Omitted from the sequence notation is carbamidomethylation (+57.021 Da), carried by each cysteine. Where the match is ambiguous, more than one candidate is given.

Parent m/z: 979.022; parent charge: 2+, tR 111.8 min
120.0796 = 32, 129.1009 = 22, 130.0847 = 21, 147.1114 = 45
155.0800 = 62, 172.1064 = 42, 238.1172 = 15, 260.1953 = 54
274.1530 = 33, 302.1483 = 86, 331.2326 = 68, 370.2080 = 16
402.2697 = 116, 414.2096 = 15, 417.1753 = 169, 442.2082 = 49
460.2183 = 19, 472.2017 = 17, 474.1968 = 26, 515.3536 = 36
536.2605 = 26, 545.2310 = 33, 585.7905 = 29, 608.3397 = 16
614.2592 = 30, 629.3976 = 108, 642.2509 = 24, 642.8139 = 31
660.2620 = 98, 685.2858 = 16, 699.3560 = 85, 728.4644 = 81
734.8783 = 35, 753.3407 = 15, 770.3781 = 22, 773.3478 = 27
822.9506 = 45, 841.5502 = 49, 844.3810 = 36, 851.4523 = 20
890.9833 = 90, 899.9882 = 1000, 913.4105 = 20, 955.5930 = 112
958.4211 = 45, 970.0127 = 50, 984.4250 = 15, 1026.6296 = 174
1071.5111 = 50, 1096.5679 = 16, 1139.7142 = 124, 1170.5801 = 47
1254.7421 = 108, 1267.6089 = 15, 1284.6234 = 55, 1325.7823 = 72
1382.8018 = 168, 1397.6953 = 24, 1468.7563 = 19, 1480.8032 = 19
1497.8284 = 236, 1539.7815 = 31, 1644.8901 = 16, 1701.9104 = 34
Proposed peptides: {"GTPGFN[Deamidated]GADLANLVNIAAIK": "99%"}
Mods: deamidation on N6
Bonds covered: 18 of 19
Observed mass: 1956.029 Da
Order not fixed by the main ion series: G1-T2
Peak identities: 147.1114 = y1, 260.1953 = y2, 331.2326 = y3, 402.2697 = y4, 515.3536 = y5, 629.3976 = y6, 728.4644 = y7, 841.5502 = y8, 955.5930 = y9, 1026.6296 = y10, 1139.7142 = y11, 1254.7421 = y12, 1325.7823 = y13, 1382.8018 = y14, 1497.8284 = y15, 1644.8901 = y16, 822.9506 = y16^2, 1701.9104 = y17, 851.4523 = y17^2, 899.9882 = y18^2, 460.2183 = b5, 129.1009 = y1-H2O, 130.0847 = y1-NH3, 1480.8032 = y15-NH3, 890.9833 = y18-H2O^2, 238.1172 = b3-H2O, 442.2082 = b5-H2O, 614.2592 = b7-H2O, 685.2858 = b8-H2O, 913.4105 = b10-H2O, 970.0127 = precursor-H2O^2, 155.0800 = internal-PG, 302.1483 = internal-PGF, 370.2080 = internal-NIAA, 417.1753 = internal-PGFN[Deamidated], 474.1968 = internal-PGFN[Deamidated]G, 545.2310 = internal-PGFN[Deamidated]GA, 120.0796 = Imm-F

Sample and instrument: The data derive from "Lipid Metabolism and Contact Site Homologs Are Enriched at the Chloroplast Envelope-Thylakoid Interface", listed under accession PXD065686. The sample was obtained from Lathyrus oleraceus. Sample details: material: chloroplast membrane fraction; extract: sucrose gradient membrane fraction, in-gel tryptic digest. Cleaved with trypsin. Data acquired on Orbitrap Eclipse.